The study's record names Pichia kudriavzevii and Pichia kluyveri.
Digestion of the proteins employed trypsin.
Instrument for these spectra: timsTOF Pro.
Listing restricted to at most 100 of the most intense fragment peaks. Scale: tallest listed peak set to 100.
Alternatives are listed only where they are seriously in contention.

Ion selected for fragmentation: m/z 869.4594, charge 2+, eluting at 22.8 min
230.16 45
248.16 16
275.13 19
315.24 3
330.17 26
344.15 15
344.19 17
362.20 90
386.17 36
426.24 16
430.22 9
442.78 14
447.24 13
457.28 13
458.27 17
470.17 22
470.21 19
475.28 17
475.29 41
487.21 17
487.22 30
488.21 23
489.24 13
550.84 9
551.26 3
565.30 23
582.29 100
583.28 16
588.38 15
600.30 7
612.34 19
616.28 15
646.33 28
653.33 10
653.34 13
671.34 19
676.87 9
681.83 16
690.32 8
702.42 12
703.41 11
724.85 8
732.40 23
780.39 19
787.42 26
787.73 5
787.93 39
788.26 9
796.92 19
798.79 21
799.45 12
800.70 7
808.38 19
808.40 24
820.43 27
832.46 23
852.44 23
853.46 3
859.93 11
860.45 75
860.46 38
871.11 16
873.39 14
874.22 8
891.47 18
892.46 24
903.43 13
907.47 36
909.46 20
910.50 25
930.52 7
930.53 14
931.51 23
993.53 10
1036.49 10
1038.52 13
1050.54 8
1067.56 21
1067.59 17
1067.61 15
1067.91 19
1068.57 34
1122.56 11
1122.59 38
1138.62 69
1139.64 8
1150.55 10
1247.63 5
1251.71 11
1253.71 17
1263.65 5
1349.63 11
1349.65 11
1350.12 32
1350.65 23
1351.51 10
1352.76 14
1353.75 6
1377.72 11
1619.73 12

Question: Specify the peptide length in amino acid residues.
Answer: Length: 15 residues.

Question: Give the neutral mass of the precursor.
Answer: Evaluating 2 × (m/z − 1.00728) gives 1736.904 Da.

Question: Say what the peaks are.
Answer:
  248.16 y2 +TK
  362.20 y3 +N
  475.29 y4 +I
  588.38 y5 +L
  702.42 y6 +N
  930.52 y8 +VE
  1067.59 y9 +H
  1138.62 y10 +A
  1251.71 y11 +I
  1352.76 y12 +T
  676.87 y12++
  386.17 b3 +[Acetyl]-SQQ
  487.22 b4 +T
  600.30 b5 +I
  671.34 b6 +A
  808.40 b7 +H
  907.47 b8 +V
  1036.49 b9 +E
  1150.55 b10 +N
  1263.65 b11 +L
  344.19 y3-H2O
  457.28 y4-H2O
  732.40 y13-NH3++
  582.29 b5-H2O
  583.28 b5-NH3
  653.33 b6-H2O
  1122.56 a10
  860.46 prec-H2O++

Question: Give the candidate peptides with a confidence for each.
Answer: [Acetyl]-SQQTIAHVENLINTK
How sure: 99%
Next best: none close

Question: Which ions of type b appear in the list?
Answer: b3, b4, b5, b6, b7, b8, b9, b10 and b11.